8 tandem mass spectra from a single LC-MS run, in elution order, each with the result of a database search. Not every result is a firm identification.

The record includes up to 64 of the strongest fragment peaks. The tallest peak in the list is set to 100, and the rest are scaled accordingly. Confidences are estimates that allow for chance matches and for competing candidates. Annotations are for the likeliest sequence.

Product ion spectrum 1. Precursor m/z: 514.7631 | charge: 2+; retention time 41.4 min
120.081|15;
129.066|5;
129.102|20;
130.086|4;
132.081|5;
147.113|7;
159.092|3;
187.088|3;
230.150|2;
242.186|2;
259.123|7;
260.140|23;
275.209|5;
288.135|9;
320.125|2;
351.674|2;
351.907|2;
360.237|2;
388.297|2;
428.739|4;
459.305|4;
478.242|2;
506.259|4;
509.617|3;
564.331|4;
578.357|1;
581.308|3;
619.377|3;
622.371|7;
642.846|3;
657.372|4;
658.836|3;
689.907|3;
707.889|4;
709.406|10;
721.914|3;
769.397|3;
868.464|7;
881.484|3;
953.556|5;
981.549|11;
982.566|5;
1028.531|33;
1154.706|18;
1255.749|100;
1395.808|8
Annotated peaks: 129.10 [y1-H2O]; 120.08 [immonium F]; 709.41 [y6]; 622.37 [y5]; 147.11 [y1]; 459.31 [y4]; 428.74 [y7 2+]; 130.09 [y1-NH3]; 360.24 [y3]; 320.13 [b3]
Matches:
  GDFSYVGRK | strong, 90%

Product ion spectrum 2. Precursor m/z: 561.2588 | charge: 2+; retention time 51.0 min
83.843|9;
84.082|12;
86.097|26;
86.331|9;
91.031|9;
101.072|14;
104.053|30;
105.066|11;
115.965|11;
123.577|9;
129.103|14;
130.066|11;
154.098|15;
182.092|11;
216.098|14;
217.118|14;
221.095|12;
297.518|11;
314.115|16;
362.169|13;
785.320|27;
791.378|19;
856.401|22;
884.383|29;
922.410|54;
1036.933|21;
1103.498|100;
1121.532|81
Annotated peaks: 922.41 [y8]; 104.05 [immonium M]; 884.38 [b8-NH3]; 785.32 [b7-NH3]; 791.38 [y7]; 314.12 [b3-NH3]; 101.07 [a1]; 221.10 [y2]; 182.09 [b2-H2O]
Matches:
  QAMEDRAVMA | strong, 90%

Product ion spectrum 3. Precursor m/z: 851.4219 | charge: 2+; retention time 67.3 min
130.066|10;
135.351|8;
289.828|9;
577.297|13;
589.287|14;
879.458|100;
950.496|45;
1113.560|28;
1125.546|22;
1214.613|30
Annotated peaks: 879.46 [y8]; 950.50 [y9]; 1214.61 [y11]; 1113.56 [y10]; 589.29 [b6]
Matches:
  IGTDTTYAPFSSKDAK | strong, 90%

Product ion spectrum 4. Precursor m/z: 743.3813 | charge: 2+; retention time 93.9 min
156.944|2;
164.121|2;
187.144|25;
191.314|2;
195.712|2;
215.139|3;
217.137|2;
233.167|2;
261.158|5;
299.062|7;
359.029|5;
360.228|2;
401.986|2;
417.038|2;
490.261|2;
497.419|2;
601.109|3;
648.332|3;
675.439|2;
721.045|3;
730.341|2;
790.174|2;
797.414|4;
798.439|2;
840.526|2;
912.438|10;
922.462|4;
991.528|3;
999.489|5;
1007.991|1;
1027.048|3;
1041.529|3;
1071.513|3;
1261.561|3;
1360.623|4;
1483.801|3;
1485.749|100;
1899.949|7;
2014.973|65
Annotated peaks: 1485.75 [prec]; 912.44 [y7]; 261.16 [b2]; 797.41 [y6]; 360.23 [b3]; 233.17 [a2]
Matches:
  FLVVDDFSTMRR | strong, 90%

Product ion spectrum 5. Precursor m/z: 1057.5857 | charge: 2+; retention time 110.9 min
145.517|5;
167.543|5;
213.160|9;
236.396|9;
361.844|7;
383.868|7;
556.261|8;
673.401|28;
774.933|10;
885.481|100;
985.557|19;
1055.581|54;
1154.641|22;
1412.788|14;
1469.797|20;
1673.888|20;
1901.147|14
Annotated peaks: 885.48 [y8]; 1055.58 [y10]; 673.40 [y6]; 213.16 [b2]
Matches:
  VLTQGFGSGLVAVPDGVIQTR | strong, 90%

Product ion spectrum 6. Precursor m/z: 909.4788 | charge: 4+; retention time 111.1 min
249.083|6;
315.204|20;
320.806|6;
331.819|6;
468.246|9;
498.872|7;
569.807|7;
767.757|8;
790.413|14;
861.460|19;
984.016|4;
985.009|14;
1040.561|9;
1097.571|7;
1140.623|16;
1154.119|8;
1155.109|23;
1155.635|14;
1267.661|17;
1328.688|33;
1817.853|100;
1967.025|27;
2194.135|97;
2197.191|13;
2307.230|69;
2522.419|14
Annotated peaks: 2194.14 [b20]; 2307.23 [b21]; 1328.69 [y13]; 1967.03 [b18]; 1155.11 [y22 2+]; 315.20 [y3]; 861.46 [y9]; 790.41 [y8]; 1040.56 [b19 2+]; 468.25 [int(PELQ)]; 1154.12 [b21 2+]; 1097.57 [b20 2+]; 984.02 [b18 2+]
Matches:
  IC(+57.02)NDLRLLSSGPRAGLNEINLPELQAGSSIMPAK | weak, 60%
  none of these | weak, 40%

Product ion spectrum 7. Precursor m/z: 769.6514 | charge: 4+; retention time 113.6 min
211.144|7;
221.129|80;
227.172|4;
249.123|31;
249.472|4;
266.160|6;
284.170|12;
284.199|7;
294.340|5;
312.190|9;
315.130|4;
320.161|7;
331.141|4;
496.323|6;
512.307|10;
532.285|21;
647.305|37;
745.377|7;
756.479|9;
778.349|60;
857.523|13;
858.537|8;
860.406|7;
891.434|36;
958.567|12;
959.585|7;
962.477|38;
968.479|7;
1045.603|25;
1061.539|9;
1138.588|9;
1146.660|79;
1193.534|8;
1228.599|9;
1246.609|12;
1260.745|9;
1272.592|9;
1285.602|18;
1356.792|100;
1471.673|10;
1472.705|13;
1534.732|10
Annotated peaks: 1356.79 [y12]; 221.13 [a2]; 1146.66 [y10]; 891.43 [b8]; 249.12 [b2]; 1045.60 [y9]; 857.52 [y7]; 284.17 [y2]; 958.57 [y8]; 312.19 [int(PIT)]; 756.48 [y6]; 320.16 [b3]; 860.41 [b15 2+]; 211.14 [int(PI)]; 496.32 [y4]; 266.16 [y2-H2O]; 315.13 [int(AQD)]
Matches:
  TFAQDLTNQKGDDVWPITSTTFILVHK | strong, 90%

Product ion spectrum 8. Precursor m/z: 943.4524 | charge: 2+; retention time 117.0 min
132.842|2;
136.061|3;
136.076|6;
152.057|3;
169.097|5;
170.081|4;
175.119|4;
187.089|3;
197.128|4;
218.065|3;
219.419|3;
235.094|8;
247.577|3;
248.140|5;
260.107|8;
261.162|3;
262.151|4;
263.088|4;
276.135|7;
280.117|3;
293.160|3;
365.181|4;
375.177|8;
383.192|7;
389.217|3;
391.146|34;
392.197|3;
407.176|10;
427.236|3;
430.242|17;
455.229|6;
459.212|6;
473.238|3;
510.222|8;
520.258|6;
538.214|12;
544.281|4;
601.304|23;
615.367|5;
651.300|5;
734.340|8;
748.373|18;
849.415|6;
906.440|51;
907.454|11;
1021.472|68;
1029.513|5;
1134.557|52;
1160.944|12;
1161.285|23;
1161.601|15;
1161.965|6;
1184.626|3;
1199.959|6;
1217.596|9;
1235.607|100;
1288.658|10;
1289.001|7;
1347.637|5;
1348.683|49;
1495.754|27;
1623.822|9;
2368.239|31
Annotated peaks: 1235.61 [y12]; 1021.47 [y10]; 1134.56 [y11]; 906.44 [y9]; 1348.68 [y13]; 391.15 [b3]; 1495.75 [y14]; 601.30 [y6]; 748.37 [y7]; 430.24 [y4]; 538.21 [b4]; 407.18 [int(MQF)]; 1217.60 [y12-H2O]; 1623.82 [y15]; 734.34 [b6-H2O]; 235.09 [a2]; 260.11 [int(MQ)]; 510.22 [a4]; 276.14 [int(QF)]; 849.42 [y8]; 520.26 [int(MQFL)]; 248.14 [int(QF-CO)]; 169.10 [int(PA)]; 651.30 [b5]; 175.12 [y1]; 544.28 [y5]; 262.15 [y2]; 263.09 [b2]; 389.22 [int(QFL)]; 261.16 [int(FL)]
Matches:
  MMQFLTLDGTFGNPASR | very strong, 99%

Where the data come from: The sample is from Salmonella enterica subsp. enterica serovar Typhimurium str. 14028S. Digestion: trypsin. Instrument for these spectra: Q Exactive.